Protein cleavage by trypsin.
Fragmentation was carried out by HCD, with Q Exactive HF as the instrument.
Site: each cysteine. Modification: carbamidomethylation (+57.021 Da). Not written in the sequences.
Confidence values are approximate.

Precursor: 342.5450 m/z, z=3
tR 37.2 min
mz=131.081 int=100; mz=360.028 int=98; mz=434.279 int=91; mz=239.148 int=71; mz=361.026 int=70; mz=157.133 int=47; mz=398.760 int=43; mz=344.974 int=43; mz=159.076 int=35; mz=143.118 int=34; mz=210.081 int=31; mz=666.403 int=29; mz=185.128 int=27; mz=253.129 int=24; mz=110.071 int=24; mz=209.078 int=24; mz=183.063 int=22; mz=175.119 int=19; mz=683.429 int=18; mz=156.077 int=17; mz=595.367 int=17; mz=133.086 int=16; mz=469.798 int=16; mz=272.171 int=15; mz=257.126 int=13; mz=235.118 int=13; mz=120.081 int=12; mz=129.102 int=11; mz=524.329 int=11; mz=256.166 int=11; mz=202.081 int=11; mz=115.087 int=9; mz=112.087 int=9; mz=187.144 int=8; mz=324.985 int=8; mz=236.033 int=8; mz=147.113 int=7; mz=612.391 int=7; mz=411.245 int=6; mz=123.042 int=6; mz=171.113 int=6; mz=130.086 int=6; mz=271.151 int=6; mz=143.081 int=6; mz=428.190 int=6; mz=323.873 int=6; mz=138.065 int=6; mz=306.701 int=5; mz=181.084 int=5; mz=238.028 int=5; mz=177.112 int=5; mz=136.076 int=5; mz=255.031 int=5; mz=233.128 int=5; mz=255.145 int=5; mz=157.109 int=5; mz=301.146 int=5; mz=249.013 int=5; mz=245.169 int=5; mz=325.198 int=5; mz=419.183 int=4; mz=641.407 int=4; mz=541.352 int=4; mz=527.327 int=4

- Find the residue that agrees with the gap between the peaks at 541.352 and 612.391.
  The match is alanine (A): gap 71.039, residue mass 71.037.

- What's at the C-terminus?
  Residue: arginine (R).

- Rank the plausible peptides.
  SAALAALRPR (prob. 99%)

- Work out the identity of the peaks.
  112.087 = imm R-17; 131.081 = a2; 157.109 = y1-18; 159.076 = b2; 175.119 = y1; 255.145 = y2-17; 256.166 = AAL internal; 272.171 = y2; 306.701 = y5^2; 398.760 = y7^2; 411.245 = y3-17; 434.279 = y8^2; 469.798 = y9^2; 524.329 = y4-17; 541.352 = y4; 595.367 = y5-17; 612.391 = y5; 666.403 = y6-17; 683.429 = y6

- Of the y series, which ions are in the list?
  y1, y2, y4, y5, y6, y7, y8 and y9.

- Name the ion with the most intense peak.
  Ion: a2. m/z: 131.081. Corresponds to the first 2 residues (SA), charge 1+, minus CO.

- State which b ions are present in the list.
  b2.

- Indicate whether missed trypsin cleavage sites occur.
  There are none.